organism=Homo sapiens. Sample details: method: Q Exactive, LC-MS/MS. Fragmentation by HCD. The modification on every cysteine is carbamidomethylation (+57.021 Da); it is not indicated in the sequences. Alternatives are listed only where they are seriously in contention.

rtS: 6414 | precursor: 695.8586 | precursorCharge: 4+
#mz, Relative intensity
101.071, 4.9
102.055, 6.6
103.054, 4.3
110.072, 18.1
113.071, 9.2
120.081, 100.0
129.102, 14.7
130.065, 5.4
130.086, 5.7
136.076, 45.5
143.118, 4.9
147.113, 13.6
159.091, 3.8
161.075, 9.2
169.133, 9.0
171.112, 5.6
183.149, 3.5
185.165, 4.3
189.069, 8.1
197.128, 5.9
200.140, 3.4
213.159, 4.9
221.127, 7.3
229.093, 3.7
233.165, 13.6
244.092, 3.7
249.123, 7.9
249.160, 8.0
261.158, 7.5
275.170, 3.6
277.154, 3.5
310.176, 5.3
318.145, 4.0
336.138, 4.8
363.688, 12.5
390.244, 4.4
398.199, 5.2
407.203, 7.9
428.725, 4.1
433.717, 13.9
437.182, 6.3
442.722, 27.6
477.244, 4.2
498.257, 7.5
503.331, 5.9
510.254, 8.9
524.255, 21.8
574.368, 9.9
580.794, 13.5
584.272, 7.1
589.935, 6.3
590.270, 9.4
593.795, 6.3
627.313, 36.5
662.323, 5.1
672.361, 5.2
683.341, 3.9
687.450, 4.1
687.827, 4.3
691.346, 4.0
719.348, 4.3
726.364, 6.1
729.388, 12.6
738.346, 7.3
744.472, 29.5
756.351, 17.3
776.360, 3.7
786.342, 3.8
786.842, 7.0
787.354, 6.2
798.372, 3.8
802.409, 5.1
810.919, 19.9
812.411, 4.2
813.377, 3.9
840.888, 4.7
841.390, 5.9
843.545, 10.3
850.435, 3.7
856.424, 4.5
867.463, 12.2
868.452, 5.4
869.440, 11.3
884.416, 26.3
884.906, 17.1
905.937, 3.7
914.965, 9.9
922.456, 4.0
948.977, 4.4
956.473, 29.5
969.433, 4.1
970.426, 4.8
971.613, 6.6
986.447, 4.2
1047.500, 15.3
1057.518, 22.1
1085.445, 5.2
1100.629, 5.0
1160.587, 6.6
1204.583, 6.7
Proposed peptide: GFRHIDSAYLYNNEEQVGLAIRSK - 99%
Modifications: none
Explained intensity: 56%
Backbone bonds with an ion: 18 of 23
Protein: Aldo-keto reductase family 1 member C4 (AKR1C4, P17516)
Location: 45-68
Taxon: Homo sapiens
Neutral mass: 2779.405 Da
Labelled peaks: 101.07 immonium Q | 102.06 immonium E | 110.07 immonium H | 120.08 immonium F | 129.10 y1-H2O | 130.09 y1-NH3 | 136.08 immonium Y | 143.12 internal GL-CO | 147.11 y1 | 171.11 internal GL | 229.09 internal NN | 244.09 internal NE | 249.16 internal YL-CO | 277.15 internal YL | 363.69 b6^2 | 390.24 y3 | 398.20 b7-H2O^2 | 407.20 b7^2 | 433.72 b8-H2O^2 | 442.72 b8^2 | 498.26 b4 | 503.33 y4 | 524.26 b9^2 | 574.37 y5 | 580.79 b10^2 | 662.32 b11^2 | 672.36 y12^2 | 687.45 y6 | 691.35 parent-H2O^4 | 719.35 b12^2 | 726.36 b6 | 729.39 y13^2 | 744.47 y7 | 776.36 b13^2 | 802.41 y14-NH3^2 | 810.92 y14^2 | 840.89 b14^2 | 841.39 b14^2 iso1 | 843.55 y8 | 867.46 y15^2 | 948.98 y16^2 | 969.43 b16^2 | 971.61 y9 | 1047.50 b9 | 1100.63 y10 | 1160.59 b10